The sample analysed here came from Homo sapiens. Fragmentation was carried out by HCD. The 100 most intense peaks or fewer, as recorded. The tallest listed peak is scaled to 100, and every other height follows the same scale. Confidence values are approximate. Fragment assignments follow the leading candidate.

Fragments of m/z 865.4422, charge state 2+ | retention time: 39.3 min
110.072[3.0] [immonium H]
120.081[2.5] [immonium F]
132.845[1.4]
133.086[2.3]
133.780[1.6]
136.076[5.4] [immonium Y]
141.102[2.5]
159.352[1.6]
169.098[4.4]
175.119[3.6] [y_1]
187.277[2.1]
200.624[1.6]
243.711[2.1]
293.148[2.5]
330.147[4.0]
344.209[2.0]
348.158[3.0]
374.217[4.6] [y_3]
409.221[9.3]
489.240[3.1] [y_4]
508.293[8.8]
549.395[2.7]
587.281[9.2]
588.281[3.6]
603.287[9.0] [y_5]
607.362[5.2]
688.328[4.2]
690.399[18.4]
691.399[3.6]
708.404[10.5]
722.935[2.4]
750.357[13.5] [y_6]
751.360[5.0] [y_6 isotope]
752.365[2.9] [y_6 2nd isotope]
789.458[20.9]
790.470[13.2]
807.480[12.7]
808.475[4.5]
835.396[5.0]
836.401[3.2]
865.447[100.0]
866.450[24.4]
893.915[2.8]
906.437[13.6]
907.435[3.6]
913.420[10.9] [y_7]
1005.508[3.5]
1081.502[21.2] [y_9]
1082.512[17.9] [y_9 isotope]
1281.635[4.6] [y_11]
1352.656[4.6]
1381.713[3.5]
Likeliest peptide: (ac)-HAVVTVPAYFNDAQR
Conf.: 0.99
Modifications: acetylation on the N-terminus; Molecular formula: C78H116N22O23; Intensity explained: 25%; From protein: Endoplasmic reticulum chaperone BiP (HSPA5, P11021); Neutral mass: 1728.870 Da; Stretches of unproven order: H1-V4, T5-V6, P7-A8, A13-Q14